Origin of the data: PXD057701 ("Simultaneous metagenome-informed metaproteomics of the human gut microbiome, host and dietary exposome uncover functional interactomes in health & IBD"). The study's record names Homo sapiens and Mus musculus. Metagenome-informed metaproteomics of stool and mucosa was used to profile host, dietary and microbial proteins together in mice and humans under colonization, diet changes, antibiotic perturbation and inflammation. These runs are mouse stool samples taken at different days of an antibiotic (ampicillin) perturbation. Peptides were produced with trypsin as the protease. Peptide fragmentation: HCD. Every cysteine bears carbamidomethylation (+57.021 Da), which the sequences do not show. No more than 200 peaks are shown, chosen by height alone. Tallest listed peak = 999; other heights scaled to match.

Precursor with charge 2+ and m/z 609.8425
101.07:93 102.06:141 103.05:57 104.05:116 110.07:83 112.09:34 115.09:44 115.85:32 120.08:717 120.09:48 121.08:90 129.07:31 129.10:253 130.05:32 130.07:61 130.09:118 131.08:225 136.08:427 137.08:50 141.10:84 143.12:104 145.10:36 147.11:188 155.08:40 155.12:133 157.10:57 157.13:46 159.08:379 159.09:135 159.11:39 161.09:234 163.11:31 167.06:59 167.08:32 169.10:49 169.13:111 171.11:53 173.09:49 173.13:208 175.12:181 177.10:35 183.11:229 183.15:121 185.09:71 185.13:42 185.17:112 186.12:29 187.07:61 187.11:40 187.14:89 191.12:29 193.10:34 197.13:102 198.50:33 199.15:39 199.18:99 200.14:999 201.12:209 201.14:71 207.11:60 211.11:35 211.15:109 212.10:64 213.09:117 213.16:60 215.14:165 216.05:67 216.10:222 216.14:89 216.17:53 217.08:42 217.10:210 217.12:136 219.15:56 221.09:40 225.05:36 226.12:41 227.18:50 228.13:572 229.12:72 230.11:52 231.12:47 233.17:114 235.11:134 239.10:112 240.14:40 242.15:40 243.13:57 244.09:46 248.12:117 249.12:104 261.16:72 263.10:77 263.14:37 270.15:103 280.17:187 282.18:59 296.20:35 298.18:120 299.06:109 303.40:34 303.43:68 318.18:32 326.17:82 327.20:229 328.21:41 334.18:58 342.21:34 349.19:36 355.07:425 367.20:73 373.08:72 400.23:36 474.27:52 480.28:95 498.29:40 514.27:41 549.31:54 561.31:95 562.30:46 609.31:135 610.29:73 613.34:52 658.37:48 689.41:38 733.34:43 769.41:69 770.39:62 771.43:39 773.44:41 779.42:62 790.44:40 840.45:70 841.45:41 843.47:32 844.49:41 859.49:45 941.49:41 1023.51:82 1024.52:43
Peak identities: 161.09 = y2 | 248.12 = y3 | 228.13 = b2 | 327.20 = b3 | 474.27 = b4 | 561.31 = b5 | 658.37 = b6 | 771.43 = b7 | 230.11 = y3-H2O | 211.11 = b2-NH3 | 840.45 = b8-H2O | 841.45 = b8-NH3 | 200.14 = a2 | 280.17 = int SPL-H2O | 298.18 = int SPL | 334.18 = int VFS | 498.29 = int PLSIS | 120.08 = imm. F | 121.08 = imm. F 13C | 201.14 = a2 13C | 328.21 = b3 13C | 562.30 = b5 13C
Possible peptides:
1. NIVFSPLSISAA [99%]
Modifications: none | Molecular formula: C56H91N13O17 | Theoretical neutral mass: 1217.6656 Da | Explained intensity: 28% | Backbone bonds with an ion: 8 of 11 | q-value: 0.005 | Termini: one end was not made by the enzyme | Order not shown by the fragments: N1-I2, S8-I9